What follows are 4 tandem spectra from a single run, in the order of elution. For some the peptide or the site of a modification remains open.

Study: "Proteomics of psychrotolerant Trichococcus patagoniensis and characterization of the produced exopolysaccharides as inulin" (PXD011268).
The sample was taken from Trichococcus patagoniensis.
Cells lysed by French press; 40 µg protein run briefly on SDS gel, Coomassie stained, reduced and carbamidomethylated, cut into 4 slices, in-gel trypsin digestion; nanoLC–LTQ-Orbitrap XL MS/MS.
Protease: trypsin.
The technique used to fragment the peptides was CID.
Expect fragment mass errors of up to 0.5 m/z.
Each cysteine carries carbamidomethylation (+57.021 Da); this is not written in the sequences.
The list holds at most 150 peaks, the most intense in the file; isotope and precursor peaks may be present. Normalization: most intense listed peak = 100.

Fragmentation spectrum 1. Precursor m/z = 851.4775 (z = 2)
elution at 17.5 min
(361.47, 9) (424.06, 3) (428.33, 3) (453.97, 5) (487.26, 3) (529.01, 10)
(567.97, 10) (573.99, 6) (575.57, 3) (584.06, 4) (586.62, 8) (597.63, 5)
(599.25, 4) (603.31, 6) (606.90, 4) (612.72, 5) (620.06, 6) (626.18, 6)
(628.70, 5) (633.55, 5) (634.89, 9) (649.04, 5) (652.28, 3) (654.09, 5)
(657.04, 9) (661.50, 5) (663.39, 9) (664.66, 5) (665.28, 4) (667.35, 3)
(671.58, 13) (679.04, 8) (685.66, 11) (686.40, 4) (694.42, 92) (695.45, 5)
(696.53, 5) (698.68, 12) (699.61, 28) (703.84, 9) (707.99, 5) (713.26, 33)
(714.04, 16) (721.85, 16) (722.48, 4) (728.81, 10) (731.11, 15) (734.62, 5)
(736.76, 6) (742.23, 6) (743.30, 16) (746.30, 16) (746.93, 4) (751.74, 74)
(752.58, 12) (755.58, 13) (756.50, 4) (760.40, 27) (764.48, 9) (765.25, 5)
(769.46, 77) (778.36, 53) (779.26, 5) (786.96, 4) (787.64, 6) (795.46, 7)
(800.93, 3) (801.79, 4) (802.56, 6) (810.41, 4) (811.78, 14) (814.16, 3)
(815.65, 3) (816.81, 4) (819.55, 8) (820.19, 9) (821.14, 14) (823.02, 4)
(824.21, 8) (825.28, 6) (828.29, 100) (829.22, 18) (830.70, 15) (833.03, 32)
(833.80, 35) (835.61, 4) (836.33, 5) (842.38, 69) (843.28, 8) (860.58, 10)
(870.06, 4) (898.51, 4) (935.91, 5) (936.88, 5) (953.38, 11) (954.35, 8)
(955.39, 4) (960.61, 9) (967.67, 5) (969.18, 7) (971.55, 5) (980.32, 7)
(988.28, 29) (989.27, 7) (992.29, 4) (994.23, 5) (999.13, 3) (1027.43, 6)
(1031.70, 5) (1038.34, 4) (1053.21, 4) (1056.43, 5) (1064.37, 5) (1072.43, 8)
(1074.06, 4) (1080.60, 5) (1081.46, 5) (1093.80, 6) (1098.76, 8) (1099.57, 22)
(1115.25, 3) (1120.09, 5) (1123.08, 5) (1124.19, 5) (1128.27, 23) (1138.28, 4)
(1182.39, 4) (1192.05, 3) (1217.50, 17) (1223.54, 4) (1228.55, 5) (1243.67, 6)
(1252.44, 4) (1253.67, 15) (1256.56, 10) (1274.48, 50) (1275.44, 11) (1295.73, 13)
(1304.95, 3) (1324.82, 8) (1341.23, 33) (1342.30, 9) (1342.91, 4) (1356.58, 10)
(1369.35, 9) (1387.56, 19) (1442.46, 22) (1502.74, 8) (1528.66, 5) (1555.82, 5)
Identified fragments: {"694.42": "y12++", "751.74": "y13++", "842.38": "prec-H2O++", "778.36": "b14++", "1274.48": "y11", "1341.23": "b12", "988.28": "y8", "1442.46": "b13", "1387.56": "y12", "1217.50": "y10", "721.85": "b13++", "731.11": "y6", "1275.44": "y11 isotope", "953.38": "b9-H2O", "1256.56": "y11-H2O", "567.97": "b6-H2O", "1342.30": "b12 isotope", "1502.74": "y13", "824.21": "b8-H2O", "989.27": "y8 isotope", "603.31": "y5", "1081.46": "b10-H2O", "1228.55": "b11"}
Peptide call: AKDLGTQKEQT[+27.9949]ITIK (confidence 80%) / AKDLGTQKEQTIT[+27.9949]IK (confidence 5%)
The doubt is over which residue is modified.
Precursor neutral mass: 1700.940 Da

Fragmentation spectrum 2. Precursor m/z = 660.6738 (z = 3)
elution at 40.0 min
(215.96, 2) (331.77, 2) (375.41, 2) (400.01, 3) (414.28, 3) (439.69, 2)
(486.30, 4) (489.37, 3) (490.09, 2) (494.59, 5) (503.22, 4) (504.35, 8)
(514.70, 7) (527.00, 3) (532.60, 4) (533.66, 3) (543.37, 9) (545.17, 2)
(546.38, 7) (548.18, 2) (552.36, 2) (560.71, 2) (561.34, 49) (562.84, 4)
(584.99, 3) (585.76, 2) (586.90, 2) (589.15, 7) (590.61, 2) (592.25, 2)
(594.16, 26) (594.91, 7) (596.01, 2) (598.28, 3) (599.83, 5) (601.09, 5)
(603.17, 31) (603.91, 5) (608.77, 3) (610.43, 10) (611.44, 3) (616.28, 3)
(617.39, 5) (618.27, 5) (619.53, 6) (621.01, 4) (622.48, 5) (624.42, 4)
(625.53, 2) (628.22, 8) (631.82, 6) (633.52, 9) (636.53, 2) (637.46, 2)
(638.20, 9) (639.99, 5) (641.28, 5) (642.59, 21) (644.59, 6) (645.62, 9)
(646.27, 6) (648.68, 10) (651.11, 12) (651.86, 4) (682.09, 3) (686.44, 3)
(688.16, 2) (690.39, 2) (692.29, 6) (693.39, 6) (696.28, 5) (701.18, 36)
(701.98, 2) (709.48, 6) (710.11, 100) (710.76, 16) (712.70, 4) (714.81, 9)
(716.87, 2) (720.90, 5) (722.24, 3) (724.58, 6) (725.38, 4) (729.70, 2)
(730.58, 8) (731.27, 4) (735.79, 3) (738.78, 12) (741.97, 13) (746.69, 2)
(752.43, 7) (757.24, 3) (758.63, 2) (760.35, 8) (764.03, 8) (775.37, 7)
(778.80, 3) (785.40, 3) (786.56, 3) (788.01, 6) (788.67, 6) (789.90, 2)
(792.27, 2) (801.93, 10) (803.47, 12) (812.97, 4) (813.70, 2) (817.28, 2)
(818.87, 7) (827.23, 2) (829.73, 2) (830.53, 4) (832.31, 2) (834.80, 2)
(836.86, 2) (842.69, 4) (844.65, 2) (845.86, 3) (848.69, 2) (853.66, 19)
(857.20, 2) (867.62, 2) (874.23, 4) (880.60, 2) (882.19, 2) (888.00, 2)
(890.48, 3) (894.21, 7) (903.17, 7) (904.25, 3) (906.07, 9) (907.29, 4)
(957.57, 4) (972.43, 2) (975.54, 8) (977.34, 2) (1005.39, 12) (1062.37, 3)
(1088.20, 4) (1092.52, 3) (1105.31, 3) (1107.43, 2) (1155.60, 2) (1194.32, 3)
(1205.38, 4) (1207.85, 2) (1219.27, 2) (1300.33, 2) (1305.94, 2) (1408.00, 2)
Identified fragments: -
Peptide call: no reliable match
Precursor neutral mass: 1979.000 Da

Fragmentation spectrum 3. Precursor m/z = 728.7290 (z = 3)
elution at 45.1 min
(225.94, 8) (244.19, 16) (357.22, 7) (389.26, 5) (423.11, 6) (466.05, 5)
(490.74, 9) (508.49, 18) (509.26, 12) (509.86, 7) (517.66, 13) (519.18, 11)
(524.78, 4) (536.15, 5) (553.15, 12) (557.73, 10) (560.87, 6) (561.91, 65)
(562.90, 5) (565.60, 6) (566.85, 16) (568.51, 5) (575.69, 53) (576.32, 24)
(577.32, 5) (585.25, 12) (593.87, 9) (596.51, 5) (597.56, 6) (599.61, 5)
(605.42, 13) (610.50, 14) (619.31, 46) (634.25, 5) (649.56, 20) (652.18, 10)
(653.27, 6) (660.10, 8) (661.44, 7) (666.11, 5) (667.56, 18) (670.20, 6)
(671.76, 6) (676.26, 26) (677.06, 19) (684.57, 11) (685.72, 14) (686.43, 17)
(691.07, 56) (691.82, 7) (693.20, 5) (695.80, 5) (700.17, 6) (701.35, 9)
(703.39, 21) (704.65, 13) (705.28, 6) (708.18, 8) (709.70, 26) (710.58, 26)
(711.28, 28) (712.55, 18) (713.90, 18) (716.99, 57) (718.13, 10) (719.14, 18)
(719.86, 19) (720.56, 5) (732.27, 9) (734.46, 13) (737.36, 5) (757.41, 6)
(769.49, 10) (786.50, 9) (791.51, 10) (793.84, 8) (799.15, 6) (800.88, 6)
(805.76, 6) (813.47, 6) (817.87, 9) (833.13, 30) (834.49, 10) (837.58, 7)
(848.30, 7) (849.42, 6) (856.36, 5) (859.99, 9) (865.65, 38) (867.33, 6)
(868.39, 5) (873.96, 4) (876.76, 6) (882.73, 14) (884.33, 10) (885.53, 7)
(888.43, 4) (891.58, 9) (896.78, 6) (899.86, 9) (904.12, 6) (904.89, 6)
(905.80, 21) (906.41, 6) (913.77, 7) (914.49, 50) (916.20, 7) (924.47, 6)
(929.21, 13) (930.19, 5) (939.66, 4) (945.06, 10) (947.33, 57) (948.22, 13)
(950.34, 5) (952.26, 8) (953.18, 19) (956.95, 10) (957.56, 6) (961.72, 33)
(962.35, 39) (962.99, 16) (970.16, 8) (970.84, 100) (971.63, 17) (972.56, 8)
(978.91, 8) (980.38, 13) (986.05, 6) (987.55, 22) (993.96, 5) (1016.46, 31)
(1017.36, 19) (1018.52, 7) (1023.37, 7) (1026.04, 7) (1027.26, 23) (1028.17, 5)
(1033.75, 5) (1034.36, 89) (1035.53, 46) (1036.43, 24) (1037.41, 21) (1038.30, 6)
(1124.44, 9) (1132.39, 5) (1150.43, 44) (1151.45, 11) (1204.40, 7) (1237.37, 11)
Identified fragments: {"970.84": "b17++", "1034.36": "y9", "947.33": "y8", "716.99": "y13++", "691.07": "y18+++", "575.69": "b10++", "914.49": "b16++", "1035.53": "y9 isotope", "619.31": "b11++", "1150.43": "b10", "676.26": "b12++", "987.55": "y17++", "517.66": "y9++", "980.38": "b8", "948.22": "y8 isotope", "1151.45": "b10 isotope", "519.18": "b9++", "490.74": "b8++", "848.30": "b7-NH3", "1204.40": "y11", "1132.39": "b10-H2O"}
Peptide call: IPYKYSLDGISNT[+27.9949]FSIIPK (confidence 50%) / IPYKYSLDGISNTFS[+27.9949]IIPK (confidence 35%)
The doubt is over which residue is modified.
Precursor neutral mass: 2183.165 Da

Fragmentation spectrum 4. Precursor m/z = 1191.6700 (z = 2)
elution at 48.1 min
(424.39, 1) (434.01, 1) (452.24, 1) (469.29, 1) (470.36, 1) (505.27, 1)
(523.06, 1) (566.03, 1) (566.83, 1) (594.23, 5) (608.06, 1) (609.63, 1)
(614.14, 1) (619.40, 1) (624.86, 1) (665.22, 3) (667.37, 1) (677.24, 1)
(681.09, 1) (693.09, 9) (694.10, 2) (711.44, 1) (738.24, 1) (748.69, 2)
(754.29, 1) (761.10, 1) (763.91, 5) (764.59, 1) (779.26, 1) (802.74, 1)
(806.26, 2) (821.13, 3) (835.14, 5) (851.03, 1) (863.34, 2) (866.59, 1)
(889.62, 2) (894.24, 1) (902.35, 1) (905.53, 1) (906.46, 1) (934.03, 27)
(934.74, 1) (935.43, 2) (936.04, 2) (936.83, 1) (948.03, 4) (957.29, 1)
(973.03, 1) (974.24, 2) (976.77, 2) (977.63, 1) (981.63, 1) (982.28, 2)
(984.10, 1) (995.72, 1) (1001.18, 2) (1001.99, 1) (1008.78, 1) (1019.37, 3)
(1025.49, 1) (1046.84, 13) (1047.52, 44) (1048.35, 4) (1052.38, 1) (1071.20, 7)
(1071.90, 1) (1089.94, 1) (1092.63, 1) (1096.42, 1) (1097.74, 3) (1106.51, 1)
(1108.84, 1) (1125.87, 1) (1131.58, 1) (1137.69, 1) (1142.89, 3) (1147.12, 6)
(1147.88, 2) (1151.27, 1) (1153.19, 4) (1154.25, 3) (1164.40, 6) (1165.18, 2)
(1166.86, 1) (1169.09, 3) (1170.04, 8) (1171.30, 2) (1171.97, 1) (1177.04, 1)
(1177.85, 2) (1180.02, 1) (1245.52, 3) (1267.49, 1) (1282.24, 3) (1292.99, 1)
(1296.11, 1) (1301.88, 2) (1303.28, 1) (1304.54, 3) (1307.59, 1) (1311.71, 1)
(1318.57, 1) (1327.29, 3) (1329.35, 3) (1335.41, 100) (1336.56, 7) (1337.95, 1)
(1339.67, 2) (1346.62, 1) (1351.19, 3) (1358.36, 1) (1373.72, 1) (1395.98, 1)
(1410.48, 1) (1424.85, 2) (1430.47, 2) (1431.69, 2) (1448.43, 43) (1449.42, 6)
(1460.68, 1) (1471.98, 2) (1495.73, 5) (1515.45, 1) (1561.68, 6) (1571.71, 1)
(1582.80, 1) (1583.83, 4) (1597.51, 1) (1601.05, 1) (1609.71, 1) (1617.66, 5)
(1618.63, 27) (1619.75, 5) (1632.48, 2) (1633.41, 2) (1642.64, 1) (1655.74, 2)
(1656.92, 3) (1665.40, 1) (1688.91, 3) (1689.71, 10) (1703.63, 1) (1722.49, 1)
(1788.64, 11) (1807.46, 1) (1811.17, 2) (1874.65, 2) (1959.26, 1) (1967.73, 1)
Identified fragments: {"1335.41": "y12", "1047.52": "b12", "1448.43": "y13", "1618.63": "y15", "1788.64": "y17", "1689.71": "y16", "693.09": "b8", "1071.20": "y21++", "1336.56": "y12 isotope", "1561.68": "y14", "1449.42": "y13 isotope", "1619.75": "y15 isotope", "594.23": "b7", "1048.35": "b12 isotope", "821.13": "b10", "665.22": "a8", "1245.52": "b14", "1019.37": "a12", "935.43": "y18-H2O++", "694.10": "b8 isotope"}
Peptide call: VAAPVGVVAGIIPTT[+27.9949]NPTSTTIFK (confidence 20%) / VAAPVGVVAGIIPT[+27.9949]TNPTSTTIFK (confidence 5%) / VAAPVGVVAGIIPTTNPTS[+27.9949]TTIFK (confidence 5%) / something unlisted (confidence 70%)
The doubt is over which residue is modified.
Precursor neutral mass: 2381.325 Da